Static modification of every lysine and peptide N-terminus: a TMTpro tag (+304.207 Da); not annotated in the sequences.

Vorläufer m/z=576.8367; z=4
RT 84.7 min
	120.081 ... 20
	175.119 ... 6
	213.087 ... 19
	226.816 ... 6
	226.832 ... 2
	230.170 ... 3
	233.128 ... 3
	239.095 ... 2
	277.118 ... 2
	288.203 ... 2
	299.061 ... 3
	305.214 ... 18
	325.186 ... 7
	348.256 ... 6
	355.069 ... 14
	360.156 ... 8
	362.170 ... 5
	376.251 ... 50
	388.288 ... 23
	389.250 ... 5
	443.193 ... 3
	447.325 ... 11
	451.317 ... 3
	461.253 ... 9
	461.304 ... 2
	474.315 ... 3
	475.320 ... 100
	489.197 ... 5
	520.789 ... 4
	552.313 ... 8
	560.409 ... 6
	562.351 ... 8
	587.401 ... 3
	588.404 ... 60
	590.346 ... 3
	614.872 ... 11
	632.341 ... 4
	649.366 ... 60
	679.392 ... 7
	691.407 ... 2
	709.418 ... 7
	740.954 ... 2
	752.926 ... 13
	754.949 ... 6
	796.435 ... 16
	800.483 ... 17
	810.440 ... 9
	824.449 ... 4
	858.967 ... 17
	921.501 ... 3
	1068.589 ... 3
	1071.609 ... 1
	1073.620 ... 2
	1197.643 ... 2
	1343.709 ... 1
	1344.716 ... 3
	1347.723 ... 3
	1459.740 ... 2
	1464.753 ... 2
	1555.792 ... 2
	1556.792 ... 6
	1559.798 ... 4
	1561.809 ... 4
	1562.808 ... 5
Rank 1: AVLPDFEKFPYTIR, probability 99%
Modifications: only the fixed ones
Elemental formula: C98[13C]14H172N20[15N]4O27
Mass error: +0.1 ppm
Bonds covered: 13 of 13
Residues the ladder does not order: none
Labelled peaks:
m/z 120.081: Imm-F
m/z 175.119: y1
m/z 213.087: PD internal
m/z 277.118: FE internal
m/z 288.203: y2
m/z 305.214: whole tag
m/z 325.186: y5^2
m/z 348.256: a1
m/z 360.156: PDF internal
m/z 362.170: PYT internal
m/z 376.251: b1
m/z 389.250: y3
m/z 447.325: a2
m/z 475.320: b2
m/z 489.197: PDFE internal
m/z 552.313: y4
m/z 560.409: a3
m/z 562.351: EK internal
m/z 588.404: b3
m/z 614.872: y7^2
m/z 632.341: y5-17
m/z 649.366: y5
m/z 679.392: y8^2
m/z 691.407: FEK-18 internal
m/z 709.418: FEK internal
m/z 752.926: y9^2
m/z 754.949: b8^2
m/z 796.435: y6
m/z 800.483: b5
m/z 810.440: y10^2
m/z 824.449: DFEK internal
m/z 858.967: y11^2
m/z 921.501: PDFEK internal

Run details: Sample source (organism): Bdellovibrio bacteriovorus HD100. Sample details: strain: HD100 and K-12 MG1655; material: cell pellet; genotype: wild type; medium: Ca/HEPES buffer. Proteolysis: trypsin. Instrument of acquisition: Orbitrap Fusion Lumos.